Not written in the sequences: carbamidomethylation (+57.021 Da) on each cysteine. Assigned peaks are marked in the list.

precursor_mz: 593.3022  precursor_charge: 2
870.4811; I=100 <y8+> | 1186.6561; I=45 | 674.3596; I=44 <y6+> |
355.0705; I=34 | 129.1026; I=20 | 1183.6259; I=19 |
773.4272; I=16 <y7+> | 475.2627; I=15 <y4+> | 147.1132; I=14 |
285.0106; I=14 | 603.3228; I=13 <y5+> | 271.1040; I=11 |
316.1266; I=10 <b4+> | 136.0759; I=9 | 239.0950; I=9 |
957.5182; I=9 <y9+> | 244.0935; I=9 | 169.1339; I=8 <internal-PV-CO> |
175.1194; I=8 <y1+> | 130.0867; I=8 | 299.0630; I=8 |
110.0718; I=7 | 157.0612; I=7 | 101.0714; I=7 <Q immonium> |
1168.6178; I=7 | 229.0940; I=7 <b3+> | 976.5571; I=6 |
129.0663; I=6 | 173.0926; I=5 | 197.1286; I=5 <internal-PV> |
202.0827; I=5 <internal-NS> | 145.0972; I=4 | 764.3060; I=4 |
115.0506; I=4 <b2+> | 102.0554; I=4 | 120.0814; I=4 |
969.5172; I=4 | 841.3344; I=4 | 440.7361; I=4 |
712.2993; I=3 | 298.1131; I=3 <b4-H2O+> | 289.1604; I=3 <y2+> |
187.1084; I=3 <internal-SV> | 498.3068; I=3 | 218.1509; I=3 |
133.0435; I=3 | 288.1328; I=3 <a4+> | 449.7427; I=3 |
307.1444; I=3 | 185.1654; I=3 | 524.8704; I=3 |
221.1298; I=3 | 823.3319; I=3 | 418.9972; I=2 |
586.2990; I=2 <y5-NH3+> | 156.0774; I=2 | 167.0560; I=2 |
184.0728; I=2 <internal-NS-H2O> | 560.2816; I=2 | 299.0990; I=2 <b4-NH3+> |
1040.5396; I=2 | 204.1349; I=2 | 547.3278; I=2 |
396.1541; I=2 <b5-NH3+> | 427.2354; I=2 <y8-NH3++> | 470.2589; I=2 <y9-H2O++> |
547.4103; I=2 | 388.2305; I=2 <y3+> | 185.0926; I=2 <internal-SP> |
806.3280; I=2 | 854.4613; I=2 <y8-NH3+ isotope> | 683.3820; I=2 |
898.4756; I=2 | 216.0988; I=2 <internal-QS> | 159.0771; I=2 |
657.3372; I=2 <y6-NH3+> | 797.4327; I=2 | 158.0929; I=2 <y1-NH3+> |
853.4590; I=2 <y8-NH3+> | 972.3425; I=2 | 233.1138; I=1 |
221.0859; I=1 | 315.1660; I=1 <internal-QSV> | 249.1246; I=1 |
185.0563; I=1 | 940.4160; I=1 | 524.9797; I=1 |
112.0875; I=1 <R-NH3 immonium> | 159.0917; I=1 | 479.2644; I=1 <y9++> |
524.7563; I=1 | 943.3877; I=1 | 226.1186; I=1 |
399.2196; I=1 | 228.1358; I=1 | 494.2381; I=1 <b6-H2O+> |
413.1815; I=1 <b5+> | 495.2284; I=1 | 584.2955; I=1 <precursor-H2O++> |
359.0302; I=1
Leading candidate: GGNSPVAQSVNR - very strong
Monoisotopic mass: 1184.5898 Da
Precursor error: +0.0 ppm
Share of listed intensity explained: 46%
Cleavages seen: 10 of 11
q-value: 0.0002
Source protein: Centrin, putative (Tb08.29O4.130, Q57VP6)
Location: 7-18
Species: Trypanosoma brucei
Neutral mass: 1184.590 Da
Order taken from the database: none

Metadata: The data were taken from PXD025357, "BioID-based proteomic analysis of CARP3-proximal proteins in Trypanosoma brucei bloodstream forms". The sample was obtained from Trypanosoma brucei. Conditions of this sample: material: cells; time: bloodstream form. Proteins were cut into peptides with trypsin. The instrument used was Q Exactive. Charge deconvolution was applied to those fragments whose charge was readable.